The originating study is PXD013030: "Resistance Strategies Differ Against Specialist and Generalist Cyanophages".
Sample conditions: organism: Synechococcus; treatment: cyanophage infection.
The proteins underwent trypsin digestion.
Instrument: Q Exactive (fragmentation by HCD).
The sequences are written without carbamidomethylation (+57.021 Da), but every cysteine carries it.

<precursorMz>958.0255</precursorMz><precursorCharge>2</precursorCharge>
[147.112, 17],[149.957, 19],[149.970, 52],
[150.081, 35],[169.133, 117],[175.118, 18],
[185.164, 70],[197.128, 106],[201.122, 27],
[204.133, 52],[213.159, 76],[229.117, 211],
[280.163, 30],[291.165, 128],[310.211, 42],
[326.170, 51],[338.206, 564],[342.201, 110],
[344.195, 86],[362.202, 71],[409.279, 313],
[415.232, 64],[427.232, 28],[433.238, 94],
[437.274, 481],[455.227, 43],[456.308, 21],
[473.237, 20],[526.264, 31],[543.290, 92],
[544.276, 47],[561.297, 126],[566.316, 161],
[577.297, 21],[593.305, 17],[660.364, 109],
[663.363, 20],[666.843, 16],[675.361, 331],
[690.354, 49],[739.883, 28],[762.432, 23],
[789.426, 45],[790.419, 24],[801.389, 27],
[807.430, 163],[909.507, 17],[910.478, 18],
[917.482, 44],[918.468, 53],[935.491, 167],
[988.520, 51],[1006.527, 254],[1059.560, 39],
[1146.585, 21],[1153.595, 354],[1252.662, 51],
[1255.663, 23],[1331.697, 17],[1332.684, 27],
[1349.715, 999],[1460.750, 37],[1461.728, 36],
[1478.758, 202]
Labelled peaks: {"y1+": 147.112, "internal LV-CO": 185.164, "a2+": 197.128, "internal VE-CO": 201.122, "y2+": 204.133, "internal LV": 213.159, "internal VE": 229.117, "y3+": 291.165, "a3+": 310.211, "internal VEP": 326.170, "b3+": 338.206, "internal LVE": 342.201, "y4-H2O+": 344.195, "y4+": 362.202, "a4+": 409.279, "y5-H2O+": 415.232, "y5+": 433.238, "b4+": 437.274, "internal EPVF": 473.237, "y6-H2O+": 543.290, "y6-NH3+": 544.276, "y6+": 561.297, "b5+": 566.316, "y11++": 577.297, "y7+": 660.364, "b6+": 663.363, "y13-NH3++": 666.843, "y13++": 675.361, "internal PVFAQF": 690.354, "y14++": 739.883, "b7+": 762.432, "y8+": 807.430, "b8+": 909.507, "y9-H2O+": 917.482, "y9-NH3+": 918.468, "y9+": 935.491, "y10-H2O+": 988.520, "y10+": 1006.527, "y11+": 1153.595, "y12+": 1252.662, "b11+": 1255.663, "y13-H2O+": 1331.697, "y13-NH3+": 1332.684, "y13+": 1349.715, "y14-H2O+": 1460.750, "y14-NH3+": 1461.728, "y14+": 1478.758}
Proposed peptide: (pyro)-QILVEPVFAQFVQAASGK
ID confidence: 0.90
Lower-ranked matches: -
Chemical formula: C90H139N21O25 | Precursor error: +5.9 ppm | Backbone bonds with an ion: 15 of 17 | Precursor neutral mass: 1914.036 Da | Stretches of unproven order: Q1-L3